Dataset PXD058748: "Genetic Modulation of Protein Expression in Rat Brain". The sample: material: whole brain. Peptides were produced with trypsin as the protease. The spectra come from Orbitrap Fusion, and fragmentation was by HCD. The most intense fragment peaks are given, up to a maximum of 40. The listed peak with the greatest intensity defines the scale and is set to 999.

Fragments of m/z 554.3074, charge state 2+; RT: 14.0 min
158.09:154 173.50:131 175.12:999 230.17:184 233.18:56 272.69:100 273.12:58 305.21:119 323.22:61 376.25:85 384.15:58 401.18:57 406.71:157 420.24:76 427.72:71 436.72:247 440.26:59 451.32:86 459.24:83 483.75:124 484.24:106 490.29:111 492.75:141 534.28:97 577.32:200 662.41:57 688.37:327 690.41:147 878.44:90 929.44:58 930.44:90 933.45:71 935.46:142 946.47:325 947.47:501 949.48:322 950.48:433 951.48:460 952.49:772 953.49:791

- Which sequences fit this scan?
  (+304.21)-ANSLQDR
Confidence in the match: 0.98

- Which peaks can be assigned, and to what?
  m/z 175.12: y1
m/z 376.25: b1
m/z 490.29: b2
m/z 577.32: b3
m/z 690.41: b4
m/z 158.09: y1-NH3
m/z 273.12: y2-NH3
m/z 401.18: y3-NH3
m/z 662.41: a4
m/z 305.21: whole tag

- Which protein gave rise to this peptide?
  ASXL transcriptional regulator 1 (Asxl1, A0A8I6GKY0), residues 855 to 861 (not unique: other genes encoding it, 3).

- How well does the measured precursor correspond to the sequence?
  The theoretical value, m/z 554.3075, yields a relative error of -0.2 ppm.

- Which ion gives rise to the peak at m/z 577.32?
  For m/z 577.32, the assignment is b3: the first 3 residues (ANS), charge 1+.

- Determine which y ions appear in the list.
  y1.